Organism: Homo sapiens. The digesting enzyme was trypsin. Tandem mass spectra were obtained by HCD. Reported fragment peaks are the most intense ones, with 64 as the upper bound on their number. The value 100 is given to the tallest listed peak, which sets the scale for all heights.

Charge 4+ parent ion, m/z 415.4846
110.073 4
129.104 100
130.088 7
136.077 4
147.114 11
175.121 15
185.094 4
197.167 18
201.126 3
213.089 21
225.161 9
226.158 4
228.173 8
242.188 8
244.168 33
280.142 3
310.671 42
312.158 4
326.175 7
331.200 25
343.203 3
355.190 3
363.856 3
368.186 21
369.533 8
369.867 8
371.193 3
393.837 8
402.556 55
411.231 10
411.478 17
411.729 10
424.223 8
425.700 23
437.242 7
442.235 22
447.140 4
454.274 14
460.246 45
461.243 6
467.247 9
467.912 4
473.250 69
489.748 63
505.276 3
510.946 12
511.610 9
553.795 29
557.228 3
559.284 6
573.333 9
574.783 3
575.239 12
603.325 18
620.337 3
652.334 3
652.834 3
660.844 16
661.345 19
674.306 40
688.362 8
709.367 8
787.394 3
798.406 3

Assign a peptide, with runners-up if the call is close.
KLPDVKKDDMSARR
Confidence in the match: high

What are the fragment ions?
175.121 (y1), 620.337 (y5), 310.671 (y5^2+), 368.186 (y6^2+), 425.700 (y7^2+), 489.748 (y8^2+), 553.795 (y9^2+), 369.533 (y9^3+), 603.325 (y10^2+), 402.556 (y10^3+), 660.844 (y11^2+), 709.367 (y12^2+), 473.250 (y12^3+), 355.190 (y12^4+), 510.946 (y13^3+), 242.188 (b2), 454.274 (b4), 652.334 (y11-NH3^2+), 225.161 (b2-NH3), 437.242 (b4-NH3), 411.231 (p-NH3^4+), 185.094 (int. PD-CO), 213.089 (int. PD), 228.173 (int. VK), 312.158 (int. PDV), 326.175 (int. LPD), 343.203 (int. DVK), 369.867 (y9^3+ iso1), 411.478 (p-NH3^4+ iso1), 411.729 (p-NH3^4+ iso2), 652.834 (y11-NH3^2+ iso1), 661.345 (y11^2+ iso1)